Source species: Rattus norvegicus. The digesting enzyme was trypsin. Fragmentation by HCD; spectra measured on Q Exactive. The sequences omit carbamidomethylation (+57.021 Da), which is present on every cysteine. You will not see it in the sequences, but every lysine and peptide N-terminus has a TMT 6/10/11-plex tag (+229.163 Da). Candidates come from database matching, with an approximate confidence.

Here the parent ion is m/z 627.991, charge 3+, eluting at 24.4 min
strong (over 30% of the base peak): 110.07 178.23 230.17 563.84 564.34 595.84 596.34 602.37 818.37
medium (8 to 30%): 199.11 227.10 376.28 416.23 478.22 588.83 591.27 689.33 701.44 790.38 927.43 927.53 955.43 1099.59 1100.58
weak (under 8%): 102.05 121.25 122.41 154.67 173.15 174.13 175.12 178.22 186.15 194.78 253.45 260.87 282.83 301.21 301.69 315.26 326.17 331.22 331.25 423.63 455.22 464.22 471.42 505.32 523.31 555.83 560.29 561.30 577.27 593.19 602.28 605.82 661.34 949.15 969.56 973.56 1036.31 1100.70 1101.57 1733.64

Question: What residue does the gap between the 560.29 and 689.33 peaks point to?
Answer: They sit 129.04 apart, and that matches glutamate (E) (residue mass 129.04).

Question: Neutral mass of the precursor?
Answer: 1880.951 Da, obtained as 3 × (m/z − 1.00728).

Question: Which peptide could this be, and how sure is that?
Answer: ADGSEEHPEVPEK
ID confidence: secure
Close rivals: n/a

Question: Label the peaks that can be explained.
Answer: 102.05: E immonium; 110.07: H immonium; 230.17: whole tag; 301.21: b1; 301.69: y3^2; 326.17: internal-PEV; 376.28: y1; 416.23: b2; 455.22: internal-EVPE; 478.22: b7^2; 505.32: y2; 560.29: b4; 591.27: b9^2; 602.37: y3; 661.34: a5; 689.33: b5; 701.44: y4; 790.38: a6; 818.37: b6; 927.43: a7; 927.53: y6; 955.43: b7

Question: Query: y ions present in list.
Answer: y1, y2, y3, y4 and y6.

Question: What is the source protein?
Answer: TELO2-interacting protein 2 (Tti2, Q66H56), residues 101 to 113; the same sequence is also encoded elsewhere (other genes: 1).

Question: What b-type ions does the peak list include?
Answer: b1, b2, b4, b5, b6, b7 and b9.

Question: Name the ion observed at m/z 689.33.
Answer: The ion b5 accounts for m/z 689.33: the first 5 residues (ADGSE), charge 1+.